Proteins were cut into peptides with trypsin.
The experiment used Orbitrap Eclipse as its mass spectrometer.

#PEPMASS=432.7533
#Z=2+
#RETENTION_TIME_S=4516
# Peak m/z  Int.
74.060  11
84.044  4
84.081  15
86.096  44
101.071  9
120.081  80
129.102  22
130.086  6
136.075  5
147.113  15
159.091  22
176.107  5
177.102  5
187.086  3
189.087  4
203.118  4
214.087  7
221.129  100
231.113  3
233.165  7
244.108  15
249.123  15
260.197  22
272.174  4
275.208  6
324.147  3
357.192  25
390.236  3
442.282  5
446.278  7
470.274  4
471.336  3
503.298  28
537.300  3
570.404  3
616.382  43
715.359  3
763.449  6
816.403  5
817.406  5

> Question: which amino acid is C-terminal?
Lysine, symbol K.

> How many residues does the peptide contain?
7 residues in total.

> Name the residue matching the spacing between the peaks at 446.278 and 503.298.
The two peaks differ by 57.020; this matches glycine (G), residue mass 57.021.

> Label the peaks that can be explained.
  221.129 a2
  120.081 imm. F
  86.096 imm. L/I
  616.382 y5
  503.298 y4
  357.192 internal IGW
  129.102 y1-H2O
  260.197 y2
  159.091 imm. W
  147.113 y1
  244.108 internal GW
  84.081 imm. K-NH3
  249.123 b2
  74.060 a1
  446.278 y3
  763.449 y6
  130.086 y1-NH3
  470.274 internal IGWL
  231.113 b2-H2O

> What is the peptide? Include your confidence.
TFIGWLK (0.99)